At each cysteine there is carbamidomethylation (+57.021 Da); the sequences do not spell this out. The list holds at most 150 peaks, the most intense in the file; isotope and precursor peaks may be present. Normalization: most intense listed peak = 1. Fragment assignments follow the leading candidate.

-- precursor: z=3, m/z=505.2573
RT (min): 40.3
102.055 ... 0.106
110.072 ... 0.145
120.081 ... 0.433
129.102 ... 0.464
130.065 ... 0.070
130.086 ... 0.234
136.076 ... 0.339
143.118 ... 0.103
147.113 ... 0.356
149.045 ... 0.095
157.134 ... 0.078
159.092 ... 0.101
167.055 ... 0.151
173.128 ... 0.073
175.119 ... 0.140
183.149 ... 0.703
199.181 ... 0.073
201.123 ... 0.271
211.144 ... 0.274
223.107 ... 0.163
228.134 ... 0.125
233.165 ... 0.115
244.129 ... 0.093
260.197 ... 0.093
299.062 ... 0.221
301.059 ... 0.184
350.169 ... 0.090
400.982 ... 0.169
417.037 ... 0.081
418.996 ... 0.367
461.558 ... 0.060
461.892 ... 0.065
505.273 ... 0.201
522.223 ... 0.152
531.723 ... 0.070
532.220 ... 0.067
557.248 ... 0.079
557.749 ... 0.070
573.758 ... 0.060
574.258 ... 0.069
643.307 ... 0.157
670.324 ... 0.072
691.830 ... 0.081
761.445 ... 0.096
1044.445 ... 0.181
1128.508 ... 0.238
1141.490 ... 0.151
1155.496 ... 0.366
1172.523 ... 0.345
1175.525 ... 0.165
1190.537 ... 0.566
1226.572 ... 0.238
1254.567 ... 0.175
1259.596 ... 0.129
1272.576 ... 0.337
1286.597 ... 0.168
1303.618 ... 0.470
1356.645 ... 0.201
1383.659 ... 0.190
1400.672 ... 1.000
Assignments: 147.113 -> y1 +K; 260.197 -> y2 +L; 1190.537 -> y11; 1303.618 -> y12 +L; 1400.672 -> y13 +P; 211.144 -> b2 +LP; 1155.496 -> b11; 1254.567 -> b12 +V; 129.102 -> y1-H2O; 130.086 -> y1-NH3; 1172.523 -> y11-H2O; 1286.597 -> y12-NH3; 643.307 -> y12-H2O^2; 1383.659 -> y13-NH3; 691.830 -> y13-H2O^2; 183.149 -> a2; 1226.572 -> a12; 228.134 -> int(QV); 120.081 -> immonium F
Top hit: LPLFGATDSSQVLK, carrying a calcium ion in place of two protons (+37.947 Da) at an undetermined site, about even
Neutral mass: 1512.750 Da

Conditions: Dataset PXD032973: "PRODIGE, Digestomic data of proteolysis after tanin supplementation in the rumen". The sample was obtained from Medicago x varia. Protease for the digest: trypsin.